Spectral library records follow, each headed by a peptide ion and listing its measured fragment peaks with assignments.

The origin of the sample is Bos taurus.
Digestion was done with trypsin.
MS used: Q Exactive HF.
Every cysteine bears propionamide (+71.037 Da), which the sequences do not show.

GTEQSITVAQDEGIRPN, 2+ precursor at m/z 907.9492
190.04 : 181; 212.96 : 610; 230.11 : 382 "y2"; 386.21 : 475 "y3"; 556.33 : 230 "y5";
685.34 : 263; 757.15 : 199; 780.39 : 254; 800.38 : 232 "y7"; 928.44 : 291 "y8";
938.83 : 249; 939.02 : 240; 999.48 : 999 "y9"; 1098.55 : 519 "y10"; 1199.60 : 942 "y11";
1399.71 : 368 "y13"
Match confidence: 0.99

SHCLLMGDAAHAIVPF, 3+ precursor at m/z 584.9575
122.86 : 20; 129.10 : 117; 130.09 : 68; 136.08 : 124; 143.12 : 32;
147.11 : 87; 157.13 : 34; 175.12 : 85; 179.09 : 27; 183.11 : 35;
183.15 : 33; 185.16 : 25; 186.12 : 127; 187.14 : 44; 197.11 : 32 "a2";
197.13 : 49 "int. VP"; 199.18 : 29; 201.12 : 59; 208.07 : 49; 209.10 : 30 "int. AH";
214.12 : 85; 215.14 : 38; 225.10 : 334 "b2"; 228.14 : 29; 244.17 : 37;
251.15 : 32; 263.14 : 999 "y2"; 263.17 : 35; 272.17 : 29; 276.11 : 29;
303.55 : 41; 399.15 : 130 "b3"; 407.20 : 64; 478.23 : 47; 512.23 : 62 "b4";
590.27 : 50; 590.78 : 72; 595.27 : 39 "b11-H2O++"; 604.27 : 349 "b11++"; 608.29 : 28;
608.77 : 33; 625.31 : 81 "b5"; 625.79 : 67; 626.30 : 79; 636.31 : 50;
639.79 : 514 "b12++"; 639.89 : 38; 654.27 : 29; 673.29 : 31; 681.79 : 31;
682.33 : 69; 690.35 : 25; 696.33 : 182 "b13++"; 721.34 : 27; 746.36 : 41;
756.35 : 46 "b6"; 767.35 : 56; 842.38 : 88; 880.43 : 50; 928.39 : 37;
936.44 : 37; 955.46 : 84; 999.45 : 50 "b9"; 1054.48 : 69; 1070.48 : 140 "b10";
1167.57 : 55; 1266.65 : 39
Match confidence: 0.99

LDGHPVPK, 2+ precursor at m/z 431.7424
60.04 : 45; 60.06 : 32; 70.07 : 288 "immonium P"; 70.33 : 25; 72.05 : 31;
72.08 : 212 "immonium V"; 74.06 : 29; 84.04 : 145; 84.08 : 325 "immonium K-NH3"; 86.10 : 999 "immonium L/I";
86.10 : 22; 87.06 : 33; 88.04 : 57 "immonium D"; 97.63 : 21; 100.08 : 23;
101.07 : 66; 101.11 : 31 "immonium K"; 102.05 : 100; 102.09 : 34; 102.93 : 22;
104.02 : 70; 110.07 : 218 "immonium H"; 112.09 : 43; 113.07 : 27; 115.05 : 23;
115.09 : 35; 115.21 : 24; 120.08 : 273; 129.07 : 30; 129.10 : 405 "y1-H2O";
130.09 : 99 "y1-NH3"; 131.08 : 39; 136.08 : 57; 147.06 : 30; 147.11 : 211 "y1";
157.13 : 26; 158.09 : 70; 159.08 : 27; 167.09 : 46; 169.13 : 35;
173.06 : 26; 173.09 : 45; 173.13 : 218; 175.12 : 328; 183.11 : 61;
185.17 : 62; 187.11 : 43; 195.09 : 77; 197.13 : 37; 201.09 : 42;
201.12 : 147 "a2"; 204.13 : 77; 212.10 : 32 "b4++"; 212.97 : 68; 213.09 : 35;
226.12 : 26; 226.15 : 109 "y2-H2O"; 229.12 : 50; 234.14 : 74; 237.44 : 26;
240.10 : 27; 242.15 : 27; 244.16 : 470 "y2"; 249.16 : 29; 258.15 : 37 "a3";
260.14 : 54; 285.13 : 63; 286.14 : 34 "b3"; 294.18 : 36 "int. PVP"; 303.15 : 29;
310.11 : 30 "int. DGH"; 316.21 : 44; 317.69 : 53 "y6++"; 359.13 : 25; 375.20 : 90 "y7++";
377.19 : 49; 387.27 : 189; 391.21 : 52 "int. GHPV"; 395.20 : 109 "a4"; 396.20 : 64;
409.29 : 26; 413.22 : 119; 414.21 : 65; 415.23 : 44; 422.74 : 39 "precursor-H2O++";
423.20 : 75 "b4"; 440.29 : 151 "y4"; 482.26 : 35; 505.12 : 26; 506.24 : 60;
520.25 : 29 "b5"; 537.29 : 35; 537.78 : 69; 591.33 : 28; 619.32 : 84 "b6";
634.37 : 45 "y6"; 708.33 : 45; 749.39 : 61 "y7"; 750.37 : 30; 784.82 : 26
Match confidence: 0.99

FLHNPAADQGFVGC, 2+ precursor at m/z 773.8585
110.07 : 79 "immonium H"; 112.09 : 79; 120.08 : 225 "immonium F"; 129.10 : 39; 130.10 : 422;
136.08 : 49; 141.10 : 38; 147.06 : 122; 175.12 : 102; 183.15 : 120;
187.14 : 45; 193.06 : 583 "y1"; 199.18 : 44; 201.12 : 49; 204.08 : 67;
212.97 : 65; 231.06 : 77; 244.09 : 39 "int. DQ"; 250.09 : 999 "y2"; 252.11 : 118 "int. HN";
269.47 : 43; 304.16 : 174 "int. GFV"; 305.16 : 45; 349.15 : 157 "y3"; 355.16 : 54 "int. PAAD";
383.44 : 48; 385.20 : 41; 398.22 : 74 "b3"; 432.22 : 161; 484.27 : 45 "a4";
485.27 : 47; 512.26 : 125 "b4"; 517.75 : 66 "b10-NH3++"; 526.25 : 83 "b10++"; 542.63 : 45;
585.79 : 43; 586.30 : 46; 680.35 : 49 "b6"; 751.38 : 82 "b7"; 789.28 : 48;
817.43 : 47; 866.43 : 83 "b8"; 910.42 : 47; 994.46 : 60 "b9"; 995.48 : 47;
1051.49 : 168 "b10"; 1122.45 : 73; 1198.57 : 175 "b11"; 1297.63 : 109 "b12"; 1303.59 : 50
Match confidence: 0.99